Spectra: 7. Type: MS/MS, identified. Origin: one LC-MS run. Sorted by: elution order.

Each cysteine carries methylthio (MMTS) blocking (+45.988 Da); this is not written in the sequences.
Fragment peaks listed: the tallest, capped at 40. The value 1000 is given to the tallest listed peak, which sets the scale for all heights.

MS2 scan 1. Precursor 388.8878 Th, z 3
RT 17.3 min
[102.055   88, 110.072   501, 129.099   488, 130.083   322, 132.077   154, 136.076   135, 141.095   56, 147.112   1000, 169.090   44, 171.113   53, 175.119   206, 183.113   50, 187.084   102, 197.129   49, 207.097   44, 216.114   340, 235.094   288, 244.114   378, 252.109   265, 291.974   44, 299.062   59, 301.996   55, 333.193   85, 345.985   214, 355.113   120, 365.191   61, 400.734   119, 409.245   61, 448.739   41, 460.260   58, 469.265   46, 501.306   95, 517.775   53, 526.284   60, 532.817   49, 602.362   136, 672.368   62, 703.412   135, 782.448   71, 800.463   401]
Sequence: LNHPTTTRPK (prob. 0.99)
PTMs: none | Theoretical neutral mass: 1163.6411 Da | Neutral mass: 1163.642 Da
Fragment annotation: 110.072 is immonium H | 147.112 is y(1) | 252.109 is int(NH) | 365.191 is b(3) | 400.734 is y(7)^2 | 460.260 is y(8)-H2O^2 | 469.265 is y(8)^2 | 501.306 is y(4) | 517.775 is y(9)-NH3^2 | 526.284 is y(9)^2 | 602.362 is y(5) | 703.412 is y(6) | 782.448 is y(7)-H2O | 800.463 is y(7)

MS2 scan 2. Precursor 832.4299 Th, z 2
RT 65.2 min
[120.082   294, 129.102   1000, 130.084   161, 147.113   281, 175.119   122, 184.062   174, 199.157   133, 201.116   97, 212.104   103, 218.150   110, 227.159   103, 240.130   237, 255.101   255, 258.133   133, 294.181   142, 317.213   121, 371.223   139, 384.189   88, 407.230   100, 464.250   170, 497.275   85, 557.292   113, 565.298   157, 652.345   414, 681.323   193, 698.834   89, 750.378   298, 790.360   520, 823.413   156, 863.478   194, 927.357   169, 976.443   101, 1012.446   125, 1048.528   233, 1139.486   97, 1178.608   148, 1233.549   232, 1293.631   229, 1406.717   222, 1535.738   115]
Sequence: KEIDESVLGQTGPYK (prob. 0.99)
PTMs: none | Theoretical neutral mass: 1662.8465 Da | Source protein: Mitochondrial import inner membrane translocase subunit TIM44 (TIMM44, F1NU71) | Neutral mass: 1662.845 Da
Fragment annotation: 129.102 is y(1)-H2O | 130.084 is y(1)-NH3 | 147.113 is y(1) | 371.223 is b(3) | 384.189 is int(QTGP) | 407.230 is y(3) | 464.250 is y(4) | 565.298 is y(5) | 750.378 is y(7) | 1178.608 is y(11) | 1293.631 is y(12) | 1406.717 is y(13)

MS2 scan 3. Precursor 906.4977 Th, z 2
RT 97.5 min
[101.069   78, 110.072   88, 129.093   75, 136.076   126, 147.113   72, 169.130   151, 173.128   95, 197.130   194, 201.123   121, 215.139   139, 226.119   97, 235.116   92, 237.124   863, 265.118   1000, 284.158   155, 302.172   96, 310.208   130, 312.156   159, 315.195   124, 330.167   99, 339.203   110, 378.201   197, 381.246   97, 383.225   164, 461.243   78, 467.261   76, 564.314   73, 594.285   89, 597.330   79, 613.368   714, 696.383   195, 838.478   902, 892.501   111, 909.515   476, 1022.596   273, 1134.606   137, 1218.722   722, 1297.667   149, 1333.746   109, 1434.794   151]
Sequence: TYITDPVLAPQPLQQK (prob. 0.99)
PTMs: none | Theoretical neutral mass: 1810.9829 Da | Source protein: Lipoma-preferred partner homolog (LPP, Q5F464) | Neutral mass: 1810.981 Da
Fragment annotation: 101.069 is immonium Q | 136.076 is immonium Y | 147.113 is y(1) | 197.130 is int(PV) | 215.139 is int(IT) | 226.119 is int(PQ) | 237.124 is a(2) | 265.118 is b(2) | 312.156 is int(DPV) | 330.167 is int(ITD) | 339.203 is int(QPL) | 378.201 is b(3) | 461.243 is b(4)-H2O | 467.261 is int(QPLQ) | 564.314 is int(PQPLQ) | 613.368 is y(5) | 838.478 is y(7) | 909.515 is y(8) | 1022.596 is y(9) | 1218.722 is y(11) | 1333.746 is y(12) | 1434.794 is y(13)

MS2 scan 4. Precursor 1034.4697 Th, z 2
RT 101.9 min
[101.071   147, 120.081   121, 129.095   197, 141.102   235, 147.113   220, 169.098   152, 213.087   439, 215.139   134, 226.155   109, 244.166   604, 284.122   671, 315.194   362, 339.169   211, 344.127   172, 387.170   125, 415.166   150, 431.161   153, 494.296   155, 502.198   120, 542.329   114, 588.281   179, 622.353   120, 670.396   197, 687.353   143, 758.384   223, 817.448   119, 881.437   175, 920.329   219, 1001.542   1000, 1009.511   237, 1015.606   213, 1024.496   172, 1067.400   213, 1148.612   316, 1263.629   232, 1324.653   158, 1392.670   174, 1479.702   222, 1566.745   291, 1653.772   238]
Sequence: APDMSSSEDFPSFGAQVAPK (prob. 0.99)
PTMs: none | Theoretical neutral mass: 2066.9255 Da | Source protein: Vigilin (HDLBP, P81021) | Neutral mass: 2066.925 Da
Fragment annotation: 101.071 is immonium Q | 120.081 is immonium F | 141.102 is a(2) | 147.113 is y(1) | 169.098 is b(2) | 213.087 is int(PD) | 226.155 is y(2)-H2O | 244.166 is y(2) | 284.122 is b(3) | 344.127 is int(PDM) | 387.170 is a(4) | 415.166 is b(4) | 431.161 is int(PDMS) | 502.198 is b(5) | 542.329 is y(5) | 588.281 is int(PSFGAQ) | 670.396 is y(7) | 817.448 is y(8) | 920.329 is b(9) | 1001.542 is y(10) | 1067.400 is b(10) | 1148.612 is y(11) | 1263.629 is y(12) | 1392.670 is y(13) | 1479.702 is y(14) | 1566.745 is y(15) | 1653.772 is y(16)

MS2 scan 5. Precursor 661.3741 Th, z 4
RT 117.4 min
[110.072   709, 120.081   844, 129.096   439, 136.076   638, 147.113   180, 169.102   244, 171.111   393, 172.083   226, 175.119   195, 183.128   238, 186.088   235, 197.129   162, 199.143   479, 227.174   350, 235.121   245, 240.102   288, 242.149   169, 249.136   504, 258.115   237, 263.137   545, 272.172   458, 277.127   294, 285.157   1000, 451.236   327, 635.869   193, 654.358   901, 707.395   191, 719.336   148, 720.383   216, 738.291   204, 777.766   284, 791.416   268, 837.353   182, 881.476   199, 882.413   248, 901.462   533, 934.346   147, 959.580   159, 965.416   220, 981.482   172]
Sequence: TPLSALGLKPHNPADILLHPVGEPR (prob. 0.90)
PTMs: none | Theoretical neutral mass: 2641.4704 Da | Neutral mass: 2641.467 Da
Fragment annotation: 110.072 is immonium H | 171.111 is a(2) | 175.119 is y(1) | 242.149 is int(ALG) | 272.172 is y(2) | 654.358 is y(6) | 707.395 is y(13)^2 | 777.766 is y(22)^3 | 791.416 is y(7) | 881.476 is y(16)^2

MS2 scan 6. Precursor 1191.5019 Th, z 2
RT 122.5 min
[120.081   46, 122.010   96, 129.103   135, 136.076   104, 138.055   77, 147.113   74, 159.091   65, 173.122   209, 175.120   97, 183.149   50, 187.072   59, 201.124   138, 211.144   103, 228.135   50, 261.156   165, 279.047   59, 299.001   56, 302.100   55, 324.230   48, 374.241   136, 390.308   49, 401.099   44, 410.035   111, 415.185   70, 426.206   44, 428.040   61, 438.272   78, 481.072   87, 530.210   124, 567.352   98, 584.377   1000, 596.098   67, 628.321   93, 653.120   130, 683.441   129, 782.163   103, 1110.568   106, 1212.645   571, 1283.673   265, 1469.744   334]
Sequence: ECCADGELGEAPTESDVPLLNK (prob. 0.90)
PTMs: only the fixed ones | Theoretical neutral mass: 2380.9895 Da | Source protein: Protein transport protein Sec31A (SEC31A, Q5F3X8) | Neutral mass: 2380.989 Da
Fragment annotation: 129.103 is y(1)-H2O | 147.113 is y(1) | 183.149 is int(PL-CO) | 187.072 is int(AD) | 211.144 is int(PL) | 228.135 is int(LN) | 261.156 is y(2) | 279.047 is b(2) | 299.001 is int(CC) | 302.100 is int(DGE) | 324.230 is int(PLL) | 374.241 is y(3) | 410.035 is b(3)-H2O | 415.185 is int(DGEL) | 428.040 is b(3) | 438.272 is int(PLLN) | 481.072 is b(4)-H2O | 530.210 is int(PTESD) | 567.352 is y(5)-NH3 | 584.377 is y(5) | 596.098 is b(5)-H2O | 653.120 is b(6)-H2O | 683.441 is y(6) | 782.163 is b(7)-H2O | 1212.645 is y(11) | 1283.673 is y(12) | 1469.744 is y(14)

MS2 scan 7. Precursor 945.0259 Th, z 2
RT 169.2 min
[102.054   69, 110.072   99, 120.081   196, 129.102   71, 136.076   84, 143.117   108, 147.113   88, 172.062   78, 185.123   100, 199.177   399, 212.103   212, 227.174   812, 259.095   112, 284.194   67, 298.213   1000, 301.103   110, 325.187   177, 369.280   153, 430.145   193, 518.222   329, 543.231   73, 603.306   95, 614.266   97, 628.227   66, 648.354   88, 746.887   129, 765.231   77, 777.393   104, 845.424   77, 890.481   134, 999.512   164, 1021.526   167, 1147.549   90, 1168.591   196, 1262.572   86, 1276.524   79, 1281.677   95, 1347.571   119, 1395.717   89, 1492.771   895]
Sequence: LIAVPNLFMLETVDSVK (prob. 0.99)
PTMs: none | Theoretical neutral mass: 1888.0380 Da | Source protein: Pyridoxal phosphate homeostasis protein (PROSC, A0A8V0Z0W5) | Neutral mass: 1888.037 Da
Fragment annotation: 102.054 is immonium E | 120.081 is immonium F | 129.102 is y(1)-H2O | 147.113 is y(1) | 199.177 is a(2) | 212.103 is int(PN) | 227.174 is b(2) | 284.194 is int(IAV) | 298.213 is b(3) | 325.187 is int(PNL) | 648.354 is y(6) | 746.887 is y(13)^2 | 777.393 is y(7) | 890.481 is y(8) | 1021.526 is y(9) | 1168.591 is y(10) | 1281.677 is y(11) | 1395.717 is y(12) | 1492.771 is y(13)

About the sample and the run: The sample was obtained from Gallus gallus. Recorded for this sample: strain: specific-pathogen-free White Leghorn; material: spleen; time: 4 days post-infection. The protein sample was treated with trypsin for digestion. The data come from Q Exactive.